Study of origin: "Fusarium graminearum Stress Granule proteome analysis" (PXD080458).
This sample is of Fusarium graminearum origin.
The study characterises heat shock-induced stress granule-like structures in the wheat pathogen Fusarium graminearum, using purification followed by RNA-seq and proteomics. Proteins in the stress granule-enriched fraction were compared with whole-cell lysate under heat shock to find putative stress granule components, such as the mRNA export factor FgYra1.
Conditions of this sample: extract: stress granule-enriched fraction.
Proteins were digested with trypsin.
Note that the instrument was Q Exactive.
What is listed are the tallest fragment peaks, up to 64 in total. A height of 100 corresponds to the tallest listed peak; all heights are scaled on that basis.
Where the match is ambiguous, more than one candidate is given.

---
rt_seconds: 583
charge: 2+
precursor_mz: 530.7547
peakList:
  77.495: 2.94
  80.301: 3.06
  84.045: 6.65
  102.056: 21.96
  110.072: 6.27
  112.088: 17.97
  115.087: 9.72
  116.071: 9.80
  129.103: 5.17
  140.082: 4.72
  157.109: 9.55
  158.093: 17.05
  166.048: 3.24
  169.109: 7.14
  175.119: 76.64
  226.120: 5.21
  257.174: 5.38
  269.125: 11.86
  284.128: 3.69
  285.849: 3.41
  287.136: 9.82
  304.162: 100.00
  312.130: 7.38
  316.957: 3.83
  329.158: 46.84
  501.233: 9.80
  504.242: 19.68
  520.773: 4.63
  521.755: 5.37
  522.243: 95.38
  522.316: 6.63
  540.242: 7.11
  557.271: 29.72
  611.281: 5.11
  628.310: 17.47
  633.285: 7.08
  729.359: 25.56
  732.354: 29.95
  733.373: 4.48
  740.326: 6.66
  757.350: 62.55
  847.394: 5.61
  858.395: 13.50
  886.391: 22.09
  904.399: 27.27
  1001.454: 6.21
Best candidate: RGDVEAEER
Match probability: 99%
Bond coverage: 7 of 8
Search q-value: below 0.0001
From protein: RRM domain-containing protein (FUG_LOCUS35029, A0A4U9EQ52)
Organism: Gibberella zeae
Order not fixed by the main ion series: G2-D3
Peak assignments: 304.162 y(2) | 522.243 parent-NH3 2+ | 175.119 y(1) | 757.350 b(7) | 329.158 b(3) | 732.354 y(6) | 557.271 b(5) | 904.399 y(8) | 729.359 a(7) | 886.391 b(8) | 102.056 immonium E | 504.242 y(4) | 112.088 immonium R-NH3 | 628.310 b(6) | 158.093 y(1)-NH3 | 858.395 a(8) | 287.136 y(2)-NH3 | 157.109 y(1)-H2O | 312.130 b(3)-NH3 | 540.242 b(5)-NH3 | 633.285 y(5) | 740.326 b(7)-NH3 | 84.045 immonium E-H2O | 521.755 parent-H2O 2+ | 611.281 b(6)-NH3